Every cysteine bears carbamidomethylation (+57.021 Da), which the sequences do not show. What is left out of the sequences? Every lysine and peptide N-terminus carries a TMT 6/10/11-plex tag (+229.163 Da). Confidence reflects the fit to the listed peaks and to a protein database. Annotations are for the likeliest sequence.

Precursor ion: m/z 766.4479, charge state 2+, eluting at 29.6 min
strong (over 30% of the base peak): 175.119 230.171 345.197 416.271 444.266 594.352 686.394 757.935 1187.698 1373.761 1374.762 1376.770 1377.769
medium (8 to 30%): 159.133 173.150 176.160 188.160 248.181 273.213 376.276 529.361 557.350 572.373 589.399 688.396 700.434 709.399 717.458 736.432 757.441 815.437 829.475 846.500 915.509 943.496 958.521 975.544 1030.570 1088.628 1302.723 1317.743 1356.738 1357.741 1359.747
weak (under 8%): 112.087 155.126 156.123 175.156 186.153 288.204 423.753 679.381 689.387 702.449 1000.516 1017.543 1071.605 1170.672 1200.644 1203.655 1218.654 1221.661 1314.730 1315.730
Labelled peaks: 175.119 y1, 589.399 y3, 717.458 y4, 846.500 y5, 423.753 y5 2+, 975.544 y6, 1088.628 y7, 1187.698 y8, 594.352 y8 2+, 345.197 b1, 444.266 b2, 557.350 b3, 686.394 b4, 815.437 b5, 943.496 b6, 1000.516 b7, 572.373 y3-NH3, 700.434 y4-NH3, 829.475 y5-NH3, 958.521 y6-NH3, 1071.605 y7-NH3, 1170.672 y8-NH3, 416.271 a2, 529.361 a3, 757.441 precursor-H2O 2+, 757.935 precursor-NH3 2+, 112.087 immonium R-NH3, 230.171 whole tag
First choice: DVIEEQGKR 99%
Mods: only the fixed ones
Elemental formula: C60[13C]8H116N16[15N]2O21
Theoretical neutral mass: 1530.8772 Da
Precursor error: +2.7 ppm
Bond coverage: 8 of 8
Protein match: Ryanodine receptor 1 (Ryr1, E9PZQ0)
Position in protein: 3944-3952

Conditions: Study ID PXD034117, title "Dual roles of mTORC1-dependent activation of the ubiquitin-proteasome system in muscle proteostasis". Organism of origin: Mus musculus. Experimental condition: material: skeletal muscle. Protease: trypsin. Note that the instrument was Q Exactive HF.